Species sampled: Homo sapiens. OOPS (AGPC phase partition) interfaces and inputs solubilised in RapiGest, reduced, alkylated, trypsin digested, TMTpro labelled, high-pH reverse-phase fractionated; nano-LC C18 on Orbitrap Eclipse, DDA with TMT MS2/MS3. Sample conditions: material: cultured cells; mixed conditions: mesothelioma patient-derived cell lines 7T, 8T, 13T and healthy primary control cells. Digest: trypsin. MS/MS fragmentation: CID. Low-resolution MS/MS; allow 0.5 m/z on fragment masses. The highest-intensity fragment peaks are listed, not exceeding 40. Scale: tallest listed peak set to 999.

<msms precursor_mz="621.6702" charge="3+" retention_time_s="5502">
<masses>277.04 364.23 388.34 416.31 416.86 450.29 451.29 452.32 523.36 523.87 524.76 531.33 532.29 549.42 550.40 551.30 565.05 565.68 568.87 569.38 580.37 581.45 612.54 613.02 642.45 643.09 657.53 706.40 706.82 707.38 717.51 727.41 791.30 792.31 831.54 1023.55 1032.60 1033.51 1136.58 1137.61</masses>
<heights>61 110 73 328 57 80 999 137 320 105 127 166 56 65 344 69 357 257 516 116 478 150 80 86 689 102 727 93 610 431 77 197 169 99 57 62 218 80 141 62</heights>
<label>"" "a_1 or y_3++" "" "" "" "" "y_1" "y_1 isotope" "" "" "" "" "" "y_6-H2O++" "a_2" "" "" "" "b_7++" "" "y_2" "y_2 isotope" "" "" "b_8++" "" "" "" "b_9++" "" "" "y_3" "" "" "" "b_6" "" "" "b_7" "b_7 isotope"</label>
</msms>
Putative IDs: {"(+304.21)-SWGIDC(+57.02)LFEK(+304.21)": "99%"}
Elemental formula: C73[13C]14H133N15[15N]4O23S; Calculated monoisotopic mass: 1861.9894 Da; Explained intensity: 51%; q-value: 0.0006; From protein: Thiopurine S-methyltransferase (TPMT, P51580); Protein positions: 229-238; Protein's organism: Homo sapiens; Residues whose order the peaks leave open: S1-C6